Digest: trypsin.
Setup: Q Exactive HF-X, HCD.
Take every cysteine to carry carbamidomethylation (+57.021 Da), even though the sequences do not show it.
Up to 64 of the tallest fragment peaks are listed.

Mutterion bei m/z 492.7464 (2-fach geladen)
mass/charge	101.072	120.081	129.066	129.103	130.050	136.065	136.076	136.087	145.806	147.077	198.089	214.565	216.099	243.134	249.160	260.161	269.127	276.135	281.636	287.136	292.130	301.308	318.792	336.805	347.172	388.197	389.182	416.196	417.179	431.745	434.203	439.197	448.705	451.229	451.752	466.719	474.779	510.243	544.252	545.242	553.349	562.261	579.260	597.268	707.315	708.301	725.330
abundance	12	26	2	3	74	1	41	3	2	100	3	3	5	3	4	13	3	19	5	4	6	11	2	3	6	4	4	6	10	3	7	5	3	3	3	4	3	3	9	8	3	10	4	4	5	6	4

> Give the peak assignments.
a1 101.072 | F immonium 120.081 | y1-H2O 129.066 | y1-NH3 130.050 | Y immonium 136.076 | y1 147.077 | b2-H2O 198.089 | b2 216.099 | y2-NH3 243.134 | y2 260.161 | b3-H2O 269.127 | internal FQ 276.135 | b3 287.136 | internal QY 292.130 | internal AFQ 347.172 | b4-H2O 416.196 | b4-NH3 417.179 | b4 434.203 | internal FQY 439.197 | b5-H2O 544.252 | b5-NH3 545.242 | b5 562.261 | b6-H2O 707.315 | b6-NH3 708.301 | b6 725.330

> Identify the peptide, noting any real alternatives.
QSAFQYLQ
Confidence in the match: high

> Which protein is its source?
Cartilage intermediate layer protein 1 (CILP, O75339), residues 1127 to 1134.

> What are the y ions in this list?
y1 and y2.